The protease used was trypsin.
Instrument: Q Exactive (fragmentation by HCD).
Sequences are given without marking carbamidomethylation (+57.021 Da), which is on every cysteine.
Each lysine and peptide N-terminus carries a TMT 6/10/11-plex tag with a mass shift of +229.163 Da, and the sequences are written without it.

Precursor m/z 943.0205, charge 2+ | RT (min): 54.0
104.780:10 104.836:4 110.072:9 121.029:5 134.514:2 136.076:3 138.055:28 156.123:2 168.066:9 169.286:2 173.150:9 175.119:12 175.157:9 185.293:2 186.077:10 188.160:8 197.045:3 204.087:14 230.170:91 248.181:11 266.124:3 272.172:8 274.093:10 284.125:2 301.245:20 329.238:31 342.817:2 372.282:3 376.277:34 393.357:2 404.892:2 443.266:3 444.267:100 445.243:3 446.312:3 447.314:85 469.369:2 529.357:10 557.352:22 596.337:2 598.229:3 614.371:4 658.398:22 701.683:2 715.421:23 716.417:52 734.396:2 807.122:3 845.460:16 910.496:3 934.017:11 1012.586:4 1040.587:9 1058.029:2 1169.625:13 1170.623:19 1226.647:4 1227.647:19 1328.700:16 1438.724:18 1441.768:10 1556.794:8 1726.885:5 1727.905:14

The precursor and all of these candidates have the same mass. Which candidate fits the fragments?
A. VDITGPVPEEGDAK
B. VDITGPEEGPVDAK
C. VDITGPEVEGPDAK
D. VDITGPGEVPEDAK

VDITGPEVEGPDAK, candidate C.

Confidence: 0.99
Fragment assignments: [(230.170, "intact tag"), (284.125, "internal-GPE"), (301.245, "a1"), (329.238, "b1"), (376.277, "y1"), (444.267, "b2"), (447.314, "y2"), (529.357, "a3"), (557.352, "b3"), (658.398, "b4"), (715.421, "b5"), (716.417, "y5"), (845.460, "y6"), (934.017, "precursor-H2O++"), (1012.586, "a8"), (1040.587, "b8"), (1169.625, "b9"), (1170.623, "y9"), (1226.647, "b10"), (1227.647, "y10"), (1328.700, "y11"), (1438.724, "b12"), (1441.768, "y12"), (1556.794, "y13")]